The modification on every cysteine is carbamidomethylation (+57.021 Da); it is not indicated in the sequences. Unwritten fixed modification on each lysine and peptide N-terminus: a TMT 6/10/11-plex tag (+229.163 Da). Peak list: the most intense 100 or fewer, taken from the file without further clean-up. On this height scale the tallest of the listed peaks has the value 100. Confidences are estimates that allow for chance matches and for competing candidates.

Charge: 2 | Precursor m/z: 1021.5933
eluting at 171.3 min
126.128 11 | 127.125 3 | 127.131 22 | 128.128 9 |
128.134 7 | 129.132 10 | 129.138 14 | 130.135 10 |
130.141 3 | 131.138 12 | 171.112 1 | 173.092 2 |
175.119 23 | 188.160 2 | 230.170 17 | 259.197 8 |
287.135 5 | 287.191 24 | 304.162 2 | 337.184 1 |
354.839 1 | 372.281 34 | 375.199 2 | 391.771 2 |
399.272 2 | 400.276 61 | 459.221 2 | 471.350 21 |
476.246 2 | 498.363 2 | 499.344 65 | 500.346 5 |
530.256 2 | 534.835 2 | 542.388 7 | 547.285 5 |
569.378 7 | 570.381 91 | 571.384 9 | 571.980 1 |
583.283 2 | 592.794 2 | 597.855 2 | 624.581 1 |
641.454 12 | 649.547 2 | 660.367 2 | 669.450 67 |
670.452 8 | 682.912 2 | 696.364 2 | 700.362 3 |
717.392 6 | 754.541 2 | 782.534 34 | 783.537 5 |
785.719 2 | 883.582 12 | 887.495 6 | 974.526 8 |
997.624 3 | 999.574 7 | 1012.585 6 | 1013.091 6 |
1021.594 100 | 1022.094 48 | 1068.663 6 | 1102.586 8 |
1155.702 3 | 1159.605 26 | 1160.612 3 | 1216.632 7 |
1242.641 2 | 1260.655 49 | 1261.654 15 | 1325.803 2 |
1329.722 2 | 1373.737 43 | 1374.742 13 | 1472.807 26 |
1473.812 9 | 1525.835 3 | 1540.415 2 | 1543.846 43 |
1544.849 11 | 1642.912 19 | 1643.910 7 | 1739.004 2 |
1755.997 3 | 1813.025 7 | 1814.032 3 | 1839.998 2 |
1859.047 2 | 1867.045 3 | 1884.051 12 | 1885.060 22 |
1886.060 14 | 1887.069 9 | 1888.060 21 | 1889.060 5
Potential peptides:
#1 GLVAVITGGASGLGLATAER (confident, 99%)
Modifications: only the fixed ones
Elemental formula: C86[13C]4H157N24[15N]O28
Cleavages seen: 18 of 19
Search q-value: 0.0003
Precursor neutral mass: 2041.172 Da
Annotation: 126.128 [reporter] | 127.125 [reporter] | 127.131 [reporter] | 128.128 [reporter] | 128.134 [reporter] | 129.132 [reporter] | 129.138 [reporter] | 130.135 [reporter] | 130.141 [reporter] | 131.138 [reporter] | 171.112 [internal-VA] | 173.092 [internal-AT] | 175.119 [y1] | 230.170 [cleaved tag] | 259.197 [a1] | 287.135 [y2-NH3] | 287.191 [b1] | 304.162 [y2] | 372.281 [a2] | 375.199 [y3] | 400.276 [b2] | 459.221 [y4-NH3] | 471.350 [a3] | 476.246 [y4] | 499.344 [b3] | 500.346 [b3 13C] | 530.256 [y5-NH3] | 542.388 [a4] | 547.285 [y5] | 570.381 [b4] | 571.384 [b4 13C] | 641.454 [a5] | 660.367 [y6] | 669.450 [b5] | 670.452 [b5 13C] | 700.362 [y7-NH3] | 717.392 [y7] | 754.541 [a6] | 782.534 [b6] | 783.537 [b6 13C] | 883.582 [b7] | 887.495 [y9] | 974.526 [y10] | 997.624 [b9] | 1012.585 [prec-H2O++] | 1013.091 [prec-H2O++ 13C] | 1021.594 [prec++] | 1022.094 [prec++ 13C] | 1068.663 [b10] | 1102.586 [y12] | 1155.702 [b11] | 1159.605 [y13] | 1160.612 [y13 13C] | 1242.641 [y14-H2O] | 1260.655 [y14] | 1261.654 [y14 13C] | 1325.803 [b13] | 1373.737 [y15] | 1374.742 [y15 13C] | 1472.807 [y16] | 1473.812 [y16 13C] | 1525.835 [y17-H2O] | 1543.846 [y17] | 1544.849 [y17 13C] | 1642.912 [y18] | 1643.910 [y18 13C] | 1755.997 [y19]

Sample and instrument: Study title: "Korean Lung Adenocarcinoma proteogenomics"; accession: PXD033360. The sample analysed here came from Homo sapiens. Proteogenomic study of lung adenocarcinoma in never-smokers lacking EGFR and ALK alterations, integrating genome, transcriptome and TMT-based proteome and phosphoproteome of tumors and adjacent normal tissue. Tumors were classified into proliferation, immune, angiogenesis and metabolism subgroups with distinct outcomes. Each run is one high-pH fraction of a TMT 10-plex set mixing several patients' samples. The sample: material: lung tissue; clinical group: never-smoker lung adenocarcinoma without EGFR or ALK alteration; extract: tryptic peptides, high-pH reversed-phase fraction, global proteome; fraction: 8. Protease: trypsin. Instrument used: Q Exactive. Fragmentation used: HCD.